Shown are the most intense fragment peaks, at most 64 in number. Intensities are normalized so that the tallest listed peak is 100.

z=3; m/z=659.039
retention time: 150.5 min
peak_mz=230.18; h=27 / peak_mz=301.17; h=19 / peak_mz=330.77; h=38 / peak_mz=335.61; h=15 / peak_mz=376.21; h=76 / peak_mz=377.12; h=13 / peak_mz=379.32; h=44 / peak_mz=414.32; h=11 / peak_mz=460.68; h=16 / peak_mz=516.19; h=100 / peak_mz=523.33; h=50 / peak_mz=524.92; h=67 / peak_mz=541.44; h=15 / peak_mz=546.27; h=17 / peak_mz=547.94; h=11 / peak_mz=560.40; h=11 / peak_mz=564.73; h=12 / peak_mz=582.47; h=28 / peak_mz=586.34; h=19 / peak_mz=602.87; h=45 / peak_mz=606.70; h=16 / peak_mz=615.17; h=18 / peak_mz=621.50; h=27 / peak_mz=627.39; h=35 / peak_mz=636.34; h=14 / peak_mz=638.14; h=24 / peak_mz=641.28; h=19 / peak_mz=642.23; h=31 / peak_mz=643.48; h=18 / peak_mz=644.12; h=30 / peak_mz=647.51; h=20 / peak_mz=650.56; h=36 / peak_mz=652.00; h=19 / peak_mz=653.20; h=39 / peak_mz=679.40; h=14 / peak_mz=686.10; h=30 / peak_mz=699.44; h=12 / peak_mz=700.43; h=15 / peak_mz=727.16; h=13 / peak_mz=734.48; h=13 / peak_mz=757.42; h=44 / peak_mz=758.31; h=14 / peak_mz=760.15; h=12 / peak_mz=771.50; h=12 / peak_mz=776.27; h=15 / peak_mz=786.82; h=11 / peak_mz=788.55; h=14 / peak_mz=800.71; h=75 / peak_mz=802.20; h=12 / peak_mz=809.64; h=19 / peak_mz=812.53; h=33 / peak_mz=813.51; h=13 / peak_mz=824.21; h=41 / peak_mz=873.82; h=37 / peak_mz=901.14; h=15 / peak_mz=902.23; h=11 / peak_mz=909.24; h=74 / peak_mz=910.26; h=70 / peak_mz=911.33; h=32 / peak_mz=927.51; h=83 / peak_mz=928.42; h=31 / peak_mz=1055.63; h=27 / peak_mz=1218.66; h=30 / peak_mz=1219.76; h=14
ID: [TMT6plex]-QVEILN[Deamidated]QYPHFK[TMT6plex]
Confidence: 95%
Lower-ranked matches: none
Mods: a TMT 6/10/11-plex tag on the N-terminus, deamidation on N6 and a TMT 6/10/11-plex tag on K12 | Formula: C87[13C]8H145N19[15N]2O24 | Calculated monoisotopic mass: 1974.0980 Da | Matched intensity: 44% | Backbone bonds with an ion: 11 of 11 | Residues whose order the peaks leave open: none
Labelled peaks:
ion	m/z
y3++	330.77
y1	376.21
y1 M+1	377.12
y4++	379.32
y2	523.33
y6++	524.92
y7++	582.47
b3	586.34
parent-H2O+++	653.20
b4	699.44
b10++	727.16
y4	757.42
y4 M+1	758.31
y10++	760.15
b11++	800.71
y11++	809.64
b5	812.53
b5 M+1	813.51
b6	927.51
b6 M+1	928.42
b7	1055.63
b8	1218.66
b8 M+1	1219.76

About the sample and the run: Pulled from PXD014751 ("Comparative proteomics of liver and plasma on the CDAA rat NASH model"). The analysed material came from Rattus norvegicus. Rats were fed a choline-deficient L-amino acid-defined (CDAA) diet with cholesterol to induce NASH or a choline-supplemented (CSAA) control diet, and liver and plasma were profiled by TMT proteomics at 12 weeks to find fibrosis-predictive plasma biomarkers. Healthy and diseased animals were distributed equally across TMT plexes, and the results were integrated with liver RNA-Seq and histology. The sample: strain: Han Wistar (RjHan:WI); time: 12 weeks on diet; diet: CDAA and CSAA animals mixed in one TMT plex. Protease: trypsin. The measurements used Orbitrap Fusion Lumos as the mass spectrometer and CID for fragmentation. Fragment m/z values are accurate only to about 0.5.